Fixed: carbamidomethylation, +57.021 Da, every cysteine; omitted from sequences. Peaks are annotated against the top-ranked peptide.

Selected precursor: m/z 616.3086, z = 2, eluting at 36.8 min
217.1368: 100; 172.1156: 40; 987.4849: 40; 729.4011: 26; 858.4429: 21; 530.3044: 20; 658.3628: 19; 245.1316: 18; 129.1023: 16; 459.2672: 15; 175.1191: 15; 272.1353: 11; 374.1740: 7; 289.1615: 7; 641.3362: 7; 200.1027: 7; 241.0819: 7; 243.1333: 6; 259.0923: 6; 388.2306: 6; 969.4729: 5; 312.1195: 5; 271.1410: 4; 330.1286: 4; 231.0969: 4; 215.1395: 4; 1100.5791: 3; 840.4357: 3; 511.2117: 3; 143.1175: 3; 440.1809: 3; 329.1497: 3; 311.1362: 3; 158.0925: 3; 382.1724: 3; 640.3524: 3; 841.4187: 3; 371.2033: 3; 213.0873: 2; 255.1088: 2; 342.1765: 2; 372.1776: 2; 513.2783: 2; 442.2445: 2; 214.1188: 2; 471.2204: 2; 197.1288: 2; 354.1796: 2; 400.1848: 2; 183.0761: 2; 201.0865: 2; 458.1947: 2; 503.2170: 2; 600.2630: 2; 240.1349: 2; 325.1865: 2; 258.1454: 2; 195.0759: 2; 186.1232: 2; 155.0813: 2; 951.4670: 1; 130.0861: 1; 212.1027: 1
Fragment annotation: y1 +R (175.1191); y2 +N (289.1615); y3 +V (388.2306); y4 +A (459.2672); y5 +A (530.3044); y6 +Q (658.3628); y7 +A (729.4011); y8 +E (858.4429); y9 +E (987.4849); y10 +I (1100.5791); b2 +MI (245.1316); b3 +E (374.1740); b4 +E (503.2170); y1-NH3 (158.0925); y2-NH3 (272.1353); y3-NH3 (371.2033); y4-NH3 (442.2445); y5-NH3 (513.2783); y6-NH3 (641.3362); y8-H2O (840.4357); y8-NH3 (841.4187); y9-H2O (969.4729); a2 (217.1368); internal EA-H2O (183.0761); internal VN-CO (186.1232); internal AQ (200.1027); internal EA (201.0865); internal VN (214.1188); internal IE-CO (215.1395); internal EE-CO (231.0969); internal EE-H2O (241.0819); internal IE (243.1333); internal EE (259.0923); internal AQA (271.1410); internal EEA-H2O (312.1195); internal EEA (330.1286); internal AQAA (342.1765); internal IEE (372.1776); internal EAQA (400.1848)
Putative peptide: MIEEAQAAVNR
Posterior probability: 99%
Also possible: -
Bond coverage: 10 of 10
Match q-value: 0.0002
Source protein: GGDEF domain protein (TDE_1456, Q73MQ2)

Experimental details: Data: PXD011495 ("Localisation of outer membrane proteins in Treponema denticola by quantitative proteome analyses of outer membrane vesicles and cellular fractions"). The sample analysed here came from Treponema denticola ATCC 35405. Sample conditions: strain: ATCC 35405. Protease: trypsin. Measured on Q Exactive.